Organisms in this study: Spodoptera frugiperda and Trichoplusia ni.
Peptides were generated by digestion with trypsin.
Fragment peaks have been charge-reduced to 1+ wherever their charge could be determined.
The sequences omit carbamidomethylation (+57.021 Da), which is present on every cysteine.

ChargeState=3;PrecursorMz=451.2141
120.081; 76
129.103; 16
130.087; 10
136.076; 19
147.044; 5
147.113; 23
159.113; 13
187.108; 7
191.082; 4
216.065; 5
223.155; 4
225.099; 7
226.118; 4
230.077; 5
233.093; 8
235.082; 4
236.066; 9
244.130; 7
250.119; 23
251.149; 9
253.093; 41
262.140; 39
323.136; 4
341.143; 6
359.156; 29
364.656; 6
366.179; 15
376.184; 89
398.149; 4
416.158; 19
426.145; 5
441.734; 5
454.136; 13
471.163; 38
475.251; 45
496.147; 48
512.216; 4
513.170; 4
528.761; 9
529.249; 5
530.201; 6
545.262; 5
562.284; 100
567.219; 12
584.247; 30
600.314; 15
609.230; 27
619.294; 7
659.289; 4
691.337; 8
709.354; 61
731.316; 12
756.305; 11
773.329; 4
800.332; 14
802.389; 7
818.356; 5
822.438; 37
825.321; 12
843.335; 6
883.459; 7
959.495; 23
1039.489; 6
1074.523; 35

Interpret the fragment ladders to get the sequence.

Precursor (3+) at m/z 451.2141: neutral mass 1350.620 Da.

y series from the C-terminal end, starting value H2O + H+ (19.018):
y1 147.113: +128.095 = K
y2 262.140: +115.027 = D
y3 376.184: +114.044 = N
y4 475.251: +99.067 = V
y5 562.284: +87.033 = S
y6 709.354: +147.070 = F
y7 822.438: +113.084 = L/I
y8 959.495: +137.057 = H
y9 1074.523: +115.028 = D
Gap from the last y ion to MH+: 277.10 = possibly N + Y (order not shown)

That gives (277.10 Da)DHLFSVNDK; these steps do not settle the rest. Read L as L or I.

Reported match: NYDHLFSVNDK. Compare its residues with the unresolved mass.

NY accounts for the 277.10 gap (calc. 277.106).
Calculated mass 1350.620 Da; observed 1350.620 Da.

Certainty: very strong
Ion assignments:
120.08,imm(F)
129.10,y1-H2O
130.09,y1-NH3
136.08,imm(Y)
147.11,y1
159.11,SV-CO internal
187.11,SV internal
223.16,HL-CO internal
225.10,DH-CO internal
230.08,ND internal
244.13,y2-H2O
250.12,a2
251.15,HL internal
253.09,DH internal
262.14,y2
359.16,y3-NH3
366.18,DHL internal
376.18,y3
416.16,YDH internal
475.25,y4
513.17,b4-NH3
528.76,y9-H2O²⁺
529.25,y9-NH3²⁺
530.20,b4
545.26,y5-NH3
562.28,y5
619.29,y10²⁺
691.34,y6-H2O
709.35,y6
773.33,b6-NH3
822.44,y7
959.50,y8
1074.52,y9